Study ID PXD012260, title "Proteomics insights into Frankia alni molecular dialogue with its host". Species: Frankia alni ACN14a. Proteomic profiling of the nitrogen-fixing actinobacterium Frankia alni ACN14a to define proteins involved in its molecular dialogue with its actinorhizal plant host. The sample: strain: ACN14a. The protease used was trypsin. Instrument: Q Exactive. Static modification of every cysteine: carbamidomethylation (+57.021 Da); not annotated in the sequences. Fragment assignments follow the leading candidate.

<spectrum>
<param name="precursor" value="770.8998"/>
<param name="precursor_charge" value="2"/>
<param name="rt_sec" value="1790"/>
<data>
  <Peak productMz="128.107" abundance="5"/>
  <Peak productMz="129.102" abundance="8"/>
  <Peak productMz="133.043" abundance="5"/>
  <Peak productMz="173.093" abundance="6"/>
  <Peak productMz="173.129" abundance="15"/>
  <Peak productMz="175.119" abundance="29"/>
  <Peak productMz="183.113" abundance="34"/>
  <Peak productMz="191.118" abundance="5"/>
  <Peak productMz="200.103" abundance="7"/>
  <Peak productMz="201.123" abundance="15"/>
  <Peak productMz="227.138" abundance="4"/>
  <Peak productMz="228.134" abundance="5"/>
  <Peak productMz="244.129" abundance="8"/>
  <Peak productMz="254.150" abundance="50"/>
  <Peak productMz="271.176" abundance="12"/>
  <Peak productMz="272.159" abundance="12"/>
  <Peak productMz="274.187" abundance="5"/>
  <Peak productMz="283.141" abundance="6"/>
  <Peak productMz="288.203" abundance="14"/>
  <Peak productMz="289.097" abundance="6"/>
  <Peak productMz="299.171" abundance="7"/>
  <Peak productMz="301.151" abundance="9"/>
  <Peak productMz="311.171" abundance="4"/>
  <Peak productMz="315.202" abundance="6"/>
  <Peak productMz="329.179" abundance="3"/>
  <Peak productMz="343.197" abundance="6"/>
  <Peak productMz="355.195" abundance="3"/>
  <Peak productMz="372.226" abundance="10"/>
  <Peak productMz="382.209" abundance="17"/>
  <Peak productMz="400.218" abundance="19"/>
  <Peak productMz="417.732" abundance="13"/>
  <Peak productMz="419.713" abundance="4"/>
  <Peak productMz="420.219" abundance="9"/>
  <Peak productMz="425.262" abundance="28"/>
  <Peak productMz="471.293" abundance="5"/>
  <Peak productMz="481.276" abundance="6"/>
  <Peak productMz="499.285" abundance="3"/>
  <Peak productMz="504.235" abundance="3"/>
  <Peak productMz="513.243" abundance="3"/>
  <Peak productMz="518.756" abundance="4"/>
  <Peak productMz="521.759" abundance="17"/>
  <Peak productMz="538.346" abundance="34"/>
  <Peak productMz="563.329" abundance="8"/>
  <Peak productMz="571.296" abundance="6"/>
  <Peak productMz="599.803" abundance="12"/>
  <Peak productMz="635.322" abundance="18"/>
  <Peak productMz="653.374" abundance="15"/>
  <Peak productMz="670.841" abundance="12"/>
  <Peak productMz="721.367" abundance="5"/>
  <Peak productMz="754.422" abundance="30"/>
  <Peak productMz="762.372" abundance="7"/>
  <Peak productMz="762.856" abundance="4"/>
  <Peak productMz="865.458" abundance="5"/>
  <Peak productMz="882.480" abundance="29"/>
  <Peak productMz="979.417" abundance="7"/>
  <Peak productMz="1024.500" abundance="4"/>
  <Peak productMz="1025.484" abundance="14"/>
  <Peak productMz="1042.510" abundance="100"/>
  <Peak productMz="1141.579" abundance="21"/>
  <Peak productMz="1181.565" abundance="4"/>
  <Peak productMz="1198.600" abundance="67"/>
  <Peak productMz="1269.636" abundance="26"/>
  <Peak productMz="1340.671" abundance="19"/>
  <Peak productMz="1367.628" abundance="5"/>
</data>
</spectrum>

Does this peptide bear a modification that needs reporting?
None.

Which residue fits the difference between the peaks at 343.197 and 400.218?
The spacing of 57.021 matches glycine (G), whose residue mass is 57.021.

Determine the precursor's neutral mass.
1539.785 Da, found by subtracting 1.00728 from the m/z and multiplying the difference by 2.

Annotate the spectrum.
175.12 y1 +R, 288.20 y2 +I, 425.26 y3 +H, 538.35 y4 +I, 653.37 y5 +D, 754.42 y6 +T, 882.48 y7 +Q, 1042.51 y8 +C, 521.76 y8²⁺, 1141.58 y9 +V, 571.30 y9²⁺, 1198.60 y10 +G, 599.80 y10²⁺, 1269.64 y11 +A, 635.32 y11²⁺, 1340.67 y12 +A, 670.84 y12²⁺, 721.37 y13²⁺ +T, 201.12 b2 +VT, 272.16 b3 +A, 343.20 b4 +A, 400.22 b5 +G, 499.29 b6 +V, 271.18 y2-NH3, 865.46 y7-NH3, 1024.50 y8-H2O, 1025.48 y8-NH3, 513.24 y8-NH3²⁺, 1181.57 y10-NH3, 183.11 b2-H2O, 254.15 b3-H2O, 382.21 b5-H2O, 481.28 b6-H2O, 173.13 a2, 315.20 a4, 372.23 a5, 471.29 a6, 173.09 internal TA, 200.10 internal AAG, 228.13 internal AGV, 244.13 internal TAA, 289.10 internal CQ, 299.17 internal AAGV, 301.15 internal TAAG, 133.04 immonium C(cam)

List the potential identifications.
VTAAGVCQTDIHIR
Match confidence: 0.99